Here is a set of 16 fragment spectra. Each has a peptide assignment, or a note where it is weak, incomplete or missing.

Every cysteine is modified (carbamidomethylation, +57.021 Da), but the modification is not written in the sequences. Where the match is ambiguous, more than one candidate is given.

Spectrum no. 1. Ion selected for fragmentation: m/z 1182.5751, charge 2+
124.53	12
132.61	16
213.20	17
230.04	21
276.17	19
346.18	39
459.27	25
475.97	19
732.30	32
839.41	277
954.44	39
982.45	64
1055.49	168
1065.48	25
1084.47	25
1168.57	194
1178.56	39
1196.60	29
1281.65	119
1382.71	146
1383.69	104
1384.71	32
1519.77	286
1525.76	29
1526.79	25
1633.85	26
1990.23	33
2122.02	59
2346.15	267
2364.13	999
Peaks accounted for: 2364.13 is precursor+, 1519.77 is y14+, 839.41 is y8+, 1168.57 is y11+, 1055.49 is y10+, 1382.71 is y13+, 1281.65 is y12+, 982.45 is b9+, 2122.02 is y20+, 954.44 is y9+, 346.18 is y4+, 1178.56 is b11-H2O+, 732.30 is b7+, 1065.48 is b10-H2O+, 459.27 is y5+
First choice: LEGSESELHTLITDHNELGGGR
Confidence: near certain, 99%
Matched intensity: 79% | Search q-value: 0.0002 | Organism: Trichoplusia ni | Precursor neutral mass: 2363.136 Da | Order not shown by the fragments: L1-E2, G3-E7, H15-E17, G19-R22

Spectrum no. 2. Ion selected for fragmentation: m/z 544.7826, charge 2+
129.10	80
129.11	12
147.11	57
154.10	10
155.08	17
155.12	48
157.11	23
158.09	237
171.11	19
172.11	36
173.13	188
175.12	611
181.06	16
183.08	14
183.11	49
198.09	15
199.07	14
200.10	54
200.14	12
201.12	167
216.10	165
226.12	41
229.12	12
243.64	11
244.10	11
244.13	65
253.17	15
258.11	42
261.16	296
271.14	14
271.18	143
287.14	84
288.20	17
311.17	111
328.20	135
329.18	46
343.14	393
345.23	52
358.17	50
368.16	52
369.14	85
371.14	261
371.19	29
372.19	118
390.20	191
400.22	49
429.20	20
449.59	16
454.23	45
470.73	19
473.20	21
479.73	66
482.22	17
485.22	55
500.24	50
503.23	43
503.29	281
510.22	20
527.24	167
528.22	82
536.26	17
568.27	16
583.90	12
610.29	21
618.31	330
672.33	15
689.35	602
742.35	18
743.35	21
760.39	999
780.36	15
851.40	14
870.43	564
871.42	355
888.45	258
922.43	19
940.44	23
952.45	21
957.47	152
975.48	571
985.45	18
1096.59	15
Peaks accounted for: 760.39 is y7+, 689.35 is y6+, 975.48 is y9+, 870.43 is y8-H2O+, 871.42 is y8-NH3+, 618.31 is y5+, 261.16 is y2+, 888.45 is y8+, 390.20 is y3+, 173.13 is a2+, 201.12 is b2+, 216.10 is internal SQ, 957.47 is y9-H2O+, 372.19 is y3-H2O+, 311.17 is b3-H2O+, 287.14 is internal SQA, 129.10 is y1-H2O+, 479.73 is y9-NH3++, 244.13 is y2-NH3+, 147.11 is y1+, 200.10 is internal QA, 183.11 is b2-H2O+, 400.22 is b4+, 329.18 is b3+, 454.23 is b5-NH3+, 258.11 is internal AAD, 172.11 is internal QA-CO, 743.35 is y7-NH3+, 429.20 is internal ADIE, 568.27 is b6-H2O+, 672.33 is y6-NH3+, 198.09 is internal SQ-H2O, 271.14 is internal QAA, 229.12 is internal DI
First choice: LSQAADIENK
Confidence: near certain, 99%
Matched intensity: 64% | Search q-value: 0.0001 | Organism: Trichoplusia ni | Precursor neutral mass: 1087.551 Da | Order not shown by the fragments: D6-I7

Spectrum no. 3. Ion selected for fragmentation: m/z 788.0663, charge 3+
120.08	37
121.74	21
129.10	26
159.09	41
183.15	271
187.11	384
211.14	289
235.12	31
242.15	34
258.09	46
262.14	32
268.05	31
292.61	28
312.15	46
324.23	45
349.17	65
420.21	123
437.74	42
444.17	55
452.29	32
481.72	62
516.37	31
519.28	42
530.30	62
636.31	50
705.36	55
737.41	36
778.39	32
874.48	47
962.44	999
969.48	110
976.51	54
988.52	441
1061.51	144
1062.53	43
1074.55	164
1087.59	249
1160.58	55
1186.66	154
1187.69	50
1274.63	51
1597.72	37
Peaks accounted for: 962.44 is y8+, 187.11 is a2+, 211.14 is internal PL, 183.15 is internal PL-CO, 1074.55 is y19++, 1061.51 is y9+, 420.21 is y4+, 969.48 is y17++, 349.17 is y3+, 481.72 is y8++, 444.17 is internal PCW, 705.36 is y6+, 1160.58 is y10+, 1274.63 is y11+, 312.15 is b3+, 258.09 is internal PC, 519.28 is y5+, 159.09 is imm. W, 1597.72 is y14+, 242.15 is internal IQ, 452.29 is internal PLIQ, 262.14 is y2+, 129.10 is y1-H2O+
First choice: DVPLIQVDAHNVVPCWVASDK
Confidence: near certain, 99%
Matched intensity: 68% | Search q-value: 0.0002 | Organism: Trichoplusia ni | Precursor neutral mass: 2361.177 Da | Order not shown by the fragments: D1-V2, I5-V7, D8-H10, P14-C15, D20-K21

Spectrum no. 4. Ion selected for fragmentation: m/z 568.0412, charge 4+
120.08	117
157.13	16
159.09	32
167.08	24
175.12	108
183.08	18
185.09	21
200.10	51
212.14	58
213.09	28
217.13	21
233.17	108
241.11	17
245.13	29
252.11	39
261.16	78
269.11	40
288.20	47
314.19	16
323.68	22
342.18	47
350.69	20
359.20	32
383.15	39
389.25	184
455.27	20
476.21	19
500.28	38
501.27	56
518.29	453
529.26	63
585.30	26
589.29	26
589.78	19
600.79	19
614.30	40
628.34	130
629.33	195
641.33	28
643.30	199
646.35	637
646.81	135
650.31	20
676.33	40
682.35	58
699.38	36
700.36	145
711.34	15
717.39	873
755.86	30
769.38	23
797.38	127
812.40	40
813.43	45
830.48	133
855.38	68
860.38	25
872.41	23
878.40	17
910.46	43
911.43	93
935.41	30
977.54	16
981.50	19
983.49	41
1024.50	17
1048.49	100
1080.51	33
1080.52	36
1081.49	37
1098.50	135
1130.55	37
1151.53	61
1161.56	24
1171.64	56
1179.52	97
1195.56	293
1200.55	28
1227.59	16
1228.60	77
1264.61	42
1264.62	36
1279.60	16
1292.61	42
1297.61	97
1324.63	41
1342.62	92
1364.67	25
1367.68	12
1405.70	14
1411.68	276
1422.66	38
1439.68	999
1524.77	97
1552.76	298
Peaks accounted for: 1439.68 is b12+, 717.39 is y6+, 646.35 is y5+, 518.29 is y4+, 1552.76 is b13+, 1195.56 is b10+, 1411.68 is a12+, 643.30 is b5+, 629.33 is y5-NH3+, 389.25 is y3+, 700.36 is y6-NH3+, 646.81 is b11++, 1098.50 is b9+, 830.48 is y7+, 628.34 is y5-H2O+, 120.08 is imm. F, 233.17 is a2+, 175.12 is y1+, 1524.77 is a13+, 261.16 is b2+, 855.38 is b7+, 529.26 is b4+, 501.27 is y4-NH3+, 1171.64 is y10+, 200.10 is internal AQ, 342.18 is internal PPF, 288.20 is y2+, 1292.61 is b11+, 983.49 is b8+, 269.11 is internal MH, 812.40 is b14++, 383.15 is internal MHN, 252.11 is internal HN, 500.28 is y4-H2O+, 1422.66 is b12-NH3+, 1081.49 is b9-NH3+, 1264.62 is a11+, 699.38 is y6-H2O+, 359.20 is y6++, 245.13 is internal PF, 213.09 is internal PD, 323.68 is y5++, 185.09 is internal PD-CO, 217.13 is internal PF-CO, 350.69 is y6-NH3++, 455.27 is internal PPFI, 589.78 is b10-NH3++, 241.11 is internal MH-CO, 977.54 is y8+, 711.34 is b12-H2O++
First choice: FLMHNPDKDPPFIAQETLR
Confidence: near certain, 99%
Matched intensity: 79% | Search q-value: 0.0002 | Organism: Trichoplusia ni | Precursor neutral mass: 2268.136 Da | Order not shown by the fragments: F1-L2, M3-H4, P6-D7

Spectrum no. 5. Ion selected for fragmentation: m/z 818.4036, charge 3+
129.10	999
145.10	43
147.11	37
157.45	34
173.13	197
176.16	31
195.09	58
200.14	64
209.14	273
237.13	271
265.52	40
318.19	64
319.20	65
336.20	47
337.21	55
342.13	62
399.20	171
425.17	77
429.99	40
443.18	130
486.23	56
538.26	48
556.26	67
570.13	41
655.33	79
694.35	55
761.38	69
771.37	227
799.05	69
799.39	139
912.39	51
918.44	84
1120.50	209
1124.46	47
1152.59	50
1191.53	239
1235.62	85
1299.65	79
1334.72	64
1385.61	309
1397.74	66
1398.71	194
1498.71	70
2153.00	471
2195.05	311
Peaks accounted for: 2153.00 is y21+, 1385.61 is y14+, 1191.53 is y12+, 771.37 is y8+, 1120.50 is y11+, 399.20 is y4+, 799.39 is y16++, 443.18 is internal PDET, 918.44 is y9+, 655.33 is internal PDETIV, 1498.71 is y15+, 556.26 is internal PDETI, 342.13 is internal PDE, 486.23 is y5+, 145.10 is a2+
First choice: TAKPDETIVIGHASDFPSTSHGSV
Confidence: very likely, 90%
Matched intensity: 40% | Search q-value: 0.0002 | Organism: Trichoplusia ni | Precursor neutral mass: 2452.189 Da | Order not shown by the fragments: T1-K3, P4-I8, G11-H12, S14-D15, P17-T19, H21-V24

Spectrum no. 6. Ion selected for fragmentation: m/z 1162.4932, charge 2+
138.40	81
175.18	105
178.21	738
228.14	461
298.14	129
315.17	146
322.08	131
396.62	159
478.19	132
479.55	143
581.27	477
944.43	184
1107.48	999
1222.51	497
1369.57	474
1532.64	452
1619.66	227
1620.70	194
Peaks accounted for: 1107.48 is y8+, 1222.51 is y9+, 581.27 is y4+, 1369.57 is y10+, 228.14 is b2+, 1532.64 is y11+, 1619.66 is y12+, 944.43 is y7+, 315.17 is b3+, 478.19 is internal QSFD, 298.14 is b3-NH3+
First choice: VQSFDQSYFDYTFDYNRE
Confidence: near certain, 99%
Matched intensity: 73% | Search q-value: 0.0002 | Organism: Trichoplusia ni | Precursor neutral mass: 2322.972 Da | Order not shown by the fragments: V1-Q2, F4-Q6, T12-D14, Y15-E18

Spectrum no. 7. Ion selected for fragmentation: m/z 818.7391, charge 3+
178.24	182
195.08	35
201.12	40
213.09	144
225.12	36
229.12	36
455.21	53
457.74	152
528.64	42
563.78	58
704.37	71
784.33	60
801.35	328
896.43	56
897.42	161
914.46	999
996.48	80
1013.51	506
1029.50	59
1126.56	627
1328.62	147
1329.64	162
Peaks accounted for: 1126.56 is y10+, 1013.51 is b9+, 801.35 is b7+, 897.42 is b8-NH3+, 457.74 is y8++, 1328.62 is y12+, 213.09 is internal DP, 996.48 is b9-NH3+, 784.33 is b7-NH3+, 1029.50 is y9+, 563.78 is y10++, 896.43 is b8-H2O+, 455.21 is internal PVEE, 201.12 is internal IS, 229.12 is internal VE
First choice: QSFHSDVLVISDPDPVEEAIEK
Confidence: very likely, 90%
Matched intensity: 62% | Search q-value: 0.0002 | Organism: Trichoplusia ni | Precursor neutral mass: 2453.195 Da | Order not shown by the fragments: Q1-V7, L8-V9, S11-D12, P15-K22

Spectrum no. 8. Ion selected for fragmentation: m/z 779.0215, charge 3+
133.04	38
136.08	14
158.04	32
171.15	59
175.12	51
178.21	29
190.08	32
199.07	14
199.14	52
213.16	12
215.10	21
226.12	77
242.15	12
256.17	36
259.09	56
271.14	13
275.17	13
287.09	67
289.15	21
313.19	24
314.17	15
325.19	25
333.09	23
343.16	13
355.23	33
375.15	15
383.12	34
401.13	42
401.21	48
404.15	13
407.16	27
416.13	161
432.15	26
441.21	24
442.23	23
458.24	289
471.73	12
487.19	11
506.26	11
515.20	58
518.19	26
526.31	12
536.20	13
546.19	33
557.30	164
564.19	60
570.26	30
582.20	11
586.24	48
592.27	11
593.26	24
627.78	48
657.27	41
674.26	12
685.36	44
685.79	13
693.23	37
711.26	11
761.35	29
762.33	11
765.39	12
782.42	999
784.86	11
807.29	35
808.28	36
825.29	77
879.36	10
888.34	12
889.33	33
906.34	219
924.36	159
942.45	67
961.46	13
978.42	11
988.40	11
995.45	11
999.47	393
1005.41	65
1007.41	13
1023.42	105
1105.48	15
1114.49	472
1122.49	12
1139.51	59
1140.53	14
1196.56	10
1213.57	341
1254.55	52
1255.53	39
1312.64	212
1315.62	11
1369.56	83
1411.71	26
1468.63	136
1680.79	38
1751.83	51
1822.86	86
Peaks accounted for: 782.42 is y7+, 1114.49 is y10+, 999.47 is y9+, 1213.57 is y11+, 458.24 is y4+, 906.34 is b8-H2O+, 1312.64 is y12+, 557.30 is y5+, 924.36 is b8+, 1023.42 is b9+, 226.12 is internal PQ, 825.29 is b7+, 942.45 is y8+, 1005.41 is b9-H2O+, 564.19 is b5-H2O+, 171.15 is internal VV-CO, 199.14 is internal VV, 175.12 is y1+, 401.21 is y3+, 685.36 is y6+, 401.13 is b4-H2O+, 133.04 is imm. C(cam), 693.23 is b6-H2O+, 807.29 is b7-H2O+, 407.16 is internal YEN, 432.15 is internal VDGC, 1411.71 is y13+, 325.19 is internal PQV, 313.19 is internal NVV, 441.21 is y4-NH3+, 333.09 is internal DGC, 442.23 is internal ENVV, 215.10 is internal VD, 314.17 is internal VVD, 199.07 is b2-H2O+, 136.08 is imm. Y, 343.16 is internal ENV, 1122.49 is b10+, 765.39 is y7-NH3+, 471.73 is y8++, 582.20 is b5+
First choice: ESDSYENVVVVDGCPQVGPER
Confidence: near certain, 99%
Matched intensity: 71% | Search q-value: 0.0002 | Precursor neutral mass: 2334.043 Da | Order not shown by the fragments: E1-Y5, E6-N7, P19-E20

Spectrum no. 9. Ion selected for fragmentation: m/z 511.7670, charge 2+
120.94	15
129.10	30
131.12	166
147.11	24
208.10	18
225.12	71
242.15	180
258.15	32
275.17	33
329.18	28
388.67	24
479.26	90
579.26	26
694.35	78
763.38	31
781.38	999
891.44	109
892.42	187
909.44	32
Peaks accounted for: 781.38 is y7+, 892.42 is y8-NH3+, 242.15 is b2+, 891.44 is y8-H2O+, 479.26 is y4+, 694.35 is y6+, 225.12 is b2-NH3+, 275.17 is y2+, 258.15 is y2-NH3+, 909.44 is y8+, 763.38 is y7-H2O+, 129.10 is y1-H2O+, 329.18 is b3+, 147.11 is y1+
First choice: LQSSQGFQK
Confidence: near certain, 99%
Matched intensity: 89% | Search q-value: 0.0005 | Organism: Trichoplusia ni | Precursor neutral mass: 1021.519 Da | Order not shown by the fragments: S4-Q5, G6-F7

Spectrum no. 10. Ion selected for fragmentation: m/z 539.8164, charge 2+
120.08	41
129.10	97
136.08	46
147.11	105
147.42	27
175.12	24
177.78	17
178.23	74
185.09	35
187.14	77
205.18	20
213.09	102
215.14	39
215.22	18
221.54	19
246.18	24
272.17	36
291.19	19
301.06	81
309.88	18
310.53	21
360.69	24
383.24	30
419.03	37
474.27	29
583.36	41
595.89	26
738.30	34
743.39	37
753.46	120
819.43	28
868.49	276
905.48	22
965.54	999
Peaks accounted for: 965.54 is y9+, 868.49 is y8+, 753.46 is y7+, 147.11 is y1+, 213.09 is internal PD, 129.10 is y1-H2O+, 187.14 is internal LT-CO, 583.36 is y5+, 215.14 is internal LT, 185.09 is internal PD-CO, 383.24 is y3+, 474.27 is y9-H2O++, 246.18 is y2+
First choice: IPDGLTVHVK
Confidence: near certain, 99%
Matched intensity: 75% | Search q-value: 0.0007 | Organism: Trichoplusia ni | Precursor neutral mass: 1077.618 Da | Order not shown by the fragments: G4-L5, T6-V7

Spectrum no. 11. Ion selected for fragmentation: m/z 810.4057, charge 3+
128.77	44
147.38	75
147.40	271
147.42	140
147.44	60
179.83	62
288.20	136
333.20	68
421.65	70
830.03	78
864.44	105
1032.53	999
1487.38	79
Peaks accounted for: 1032.53 is y10+, 288.20 is y2+, 864.44 is y8+
First choice: VQSTQQQQQNNLPATTSATDLR
Confidence: toss-up, 60%
Precursor neutral mass: 2428.195 Da

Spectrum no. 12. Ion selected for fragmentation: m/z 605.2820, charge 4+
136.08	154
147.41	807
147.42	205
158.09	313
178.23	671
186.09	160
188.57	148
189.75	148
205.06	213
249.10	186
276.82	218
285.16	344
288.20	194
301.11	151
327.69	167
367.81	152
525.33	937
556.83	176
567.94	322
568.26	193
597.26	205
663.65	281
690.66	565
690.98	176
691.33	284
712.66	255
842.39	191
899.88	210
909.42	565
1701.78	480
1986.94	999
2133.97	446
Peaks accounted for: 1986.94 is y19+, 525.33 is y4+, 1701.78 is y16+, 2133.97 is y20+, 285.16 is b3+, 567.94 is y16+++, 158.09 is a2+, 691.33 is y12-H2O++, 205.06 is internal M(ox)G, 842.39 is y16-H2O++, 327.69 is y5++, 186.09 is b2+
First choice: NAVM(ox)GLDGASSASSDRNDEPRPR
Confidence: very likely, 90%
Matched intensity: 46% | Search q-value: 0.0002 | Organism: Trichoplusia ni | Precursor neutral mass: 2417.099 Da | Order not shown by the fragments: N1-A2, G5-D7, G8-D18, P20-R23

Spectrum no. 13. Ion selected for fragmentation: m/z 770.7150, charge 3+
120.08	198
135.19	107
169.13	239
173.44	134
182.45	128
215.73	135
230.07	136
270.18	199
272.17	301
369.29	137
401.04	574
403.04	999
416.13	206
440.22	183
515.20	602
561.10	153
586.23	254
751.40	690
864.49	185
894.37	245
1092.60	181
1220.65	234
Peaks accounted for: 751.40 is y6+, 894.37 is b7+, 1220.65 is y10+, 120.08 is imm. F, 864.49 is y7+, 440.22 is internal PVQD, 1092.60 is y9+
First choice: ITEDCFQPVQDILFSQIEK
Confidence: very likely, 90%
Matched intensity: 31% | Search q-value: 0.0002 | Organism: Trichoplusia ni | Precursor neutral mass: 2309.123 Da | Order not shown by the fragments: I1-Q7, P8-V9, D11-I12, F14-K19

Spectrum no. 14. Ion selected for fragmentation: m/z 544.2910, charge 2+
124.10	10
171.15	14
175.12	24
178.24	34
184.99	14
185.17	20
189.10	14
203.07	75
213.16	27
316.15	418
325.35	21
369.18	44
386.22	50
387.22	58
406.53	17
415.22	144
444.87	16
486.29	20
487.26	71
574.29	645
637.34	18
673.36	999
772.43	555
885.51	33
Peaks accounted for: 673.36 is y6+, 574.29 is y5+, 772.43 is y7+, 316.15 is b3+, 415.22 is b4+, 203.07 is b2+, 487.26 is y4+, 387.22 is a4+, 386.22 is y3+, 885.51 is y8+, 213.16 is internal IV, 175.12 is y1+, 185.17 is internal IV-CO
First choice: SDIVVSTPNR
Confidence: near certain, 99%
Matched intensity: 93% | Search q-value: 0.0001 | Organism: Trichoplusia ni | Precursor neutral mass: 1086.567 Da | Order not shown by the fragments: S1-D2, P8-N9

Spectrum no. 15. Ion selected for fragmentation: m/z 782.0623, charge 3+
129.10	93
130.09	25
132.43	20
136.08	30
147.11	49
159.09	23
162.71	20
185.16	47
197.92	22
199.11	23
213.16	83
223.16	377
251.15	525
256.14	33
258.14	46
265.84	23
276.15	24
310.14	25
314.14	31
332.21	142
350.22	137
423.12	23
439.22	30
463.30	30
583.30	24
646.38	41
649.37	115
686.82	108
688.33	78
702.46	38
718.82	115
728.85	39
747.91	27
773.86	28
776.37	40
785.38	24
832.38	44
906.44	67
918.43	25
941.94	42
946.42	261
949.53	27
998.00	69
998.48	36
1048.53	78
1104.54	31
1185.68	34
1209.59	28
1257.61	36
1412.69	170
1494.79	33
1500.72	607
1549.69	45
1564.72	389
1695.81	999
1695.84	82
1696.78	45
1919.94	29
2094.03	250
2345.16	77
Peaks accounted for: 1695.81 is y14+, 251.15 is b2+, 223.16 is a2+, 2094.03 is y18+, 1412.69 is y12+, 332.21 is b3-H2O+, 350.22 is b3+, 649.37 is b6+, 129.10 is y1-H2O+, 213.16 is internal LV, 147.11 is y1+, 185.16 is internal LV-CO, 258.14 is y2-H2O+, 136.08 is imm. Y, 463.30 is b4+, 439.22 is y3+, 130.09 is y1-NH3+, 276.15 is y2+, 159.09 is imm. W, 199.11 is internal PT
First choice: HLVLADPWGFTERPTNAYEK
Confidence: very likely, 90%
Matched intensity: 53% | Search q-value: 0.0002 | Organism: Trichoplusia ni | Precursor neutral mass: 2343.165 Da | Order not shown by the fragments: H1-L2, A5-D6, P7-W8, G9-A17

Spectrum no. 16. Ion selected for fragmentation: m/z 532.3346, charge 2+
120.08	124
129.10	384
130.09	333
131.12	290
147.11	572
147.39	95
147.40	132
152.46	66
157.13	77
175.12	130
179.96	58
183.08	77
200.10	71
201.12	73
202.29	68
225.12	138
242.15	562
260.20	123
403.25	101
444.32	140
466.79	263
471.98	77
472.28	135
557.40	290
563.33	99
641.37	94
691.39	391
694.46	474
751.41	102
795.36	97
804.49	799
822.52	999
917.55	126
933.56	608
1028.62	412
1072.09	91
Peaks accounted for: 822.52 is y7+, 933.56 is y8-NH3+, 147.11 is y1+, 242.15 is b2+, 694.46 is y6+, 691.39 is b6+, 129.10 is y1-H2O+, 130.09 is y1-NH3+, 557.40 is y5+, 444.32 is y4+, 225.12 is b2-NH3+, 917.55 is b8+, 260.20 is y2+, 403.25 is y7-NH3++
First choice: LQQHLALLK
Confidence: near certain, 99%
Matched intensity: 60% | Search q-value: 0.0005 | Precursor neutral mass: 1062.655 Da | Order not shown by the fragments: L1-Q2

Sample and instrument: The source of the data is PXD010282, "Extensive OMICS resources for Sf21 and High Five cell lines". The study's record names Spodoptera frugiperda and Trichoplusia ni. enzyme=trypsin. The software merged each recognised isotope cluster into one peak at charge 1.